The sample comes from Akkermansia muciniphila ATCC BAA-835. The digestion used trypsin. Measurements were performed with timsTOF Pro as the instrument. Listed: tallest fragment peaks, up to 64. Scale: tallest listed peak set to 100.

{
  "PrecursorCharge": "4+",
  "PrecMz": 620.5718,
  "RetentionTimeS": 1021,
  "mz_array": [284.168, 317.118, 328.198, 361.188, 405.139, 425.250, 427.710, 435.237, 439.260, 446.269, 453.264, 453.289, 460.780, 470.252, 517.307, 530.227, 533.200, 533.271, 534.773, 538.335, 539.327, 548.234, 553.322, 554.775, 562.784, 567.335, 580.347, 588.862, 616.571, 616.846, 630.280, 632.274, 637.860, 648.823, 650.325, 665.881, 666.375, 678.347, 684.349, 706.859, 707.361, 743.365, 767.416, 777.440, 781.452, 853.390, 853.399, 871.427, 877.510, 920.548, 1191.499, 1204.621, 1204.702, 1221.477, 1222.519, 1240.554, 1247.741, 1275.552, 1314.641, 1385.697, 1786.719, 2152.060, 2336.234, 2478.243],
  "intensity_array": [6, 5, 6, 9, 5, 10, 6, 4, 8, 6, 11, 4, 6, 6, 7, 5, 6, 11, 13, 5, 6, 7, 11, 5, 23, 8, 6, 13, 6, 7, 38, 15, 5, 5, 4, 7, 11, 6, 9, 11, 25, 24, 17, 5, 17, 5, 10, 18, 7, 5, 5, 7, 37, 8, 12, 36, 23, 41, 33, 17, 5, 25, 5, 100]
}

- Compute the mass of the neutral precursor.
  2478.258 Da, which is the difference m/z − 1.00728 multiplied by 4.

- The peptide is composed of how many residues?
  22 residues.

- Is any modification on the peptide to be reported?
  Yep: trioxidation on C13 and carbamidomethylation on C19.

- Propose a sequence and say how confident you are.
  AAGKPIDKPNLVC(triox)GPVQIC(cam)WHK
ID confidence: probable
Competing matches: none close

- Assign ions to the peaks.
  {"284.168": "y2+", "470.252": "y3+", "630.280": "y4+", "743.365": "y5+", "871.427": "y6+", "562.784": "y9++", "1275.552": "y10+", "2152.060": "y18+", "1204.621": "y21++", "328.198": "b4+", "425.250": "b5+", "538.335": "b6+", "781.452": "b8+", "553.322": "b11++", "1204.702": "b12+", "678.347": "b13++", "706.859": "b14++", "427.710": "y6-NH3++", "632.274": "int. PNLVC(triox)G"}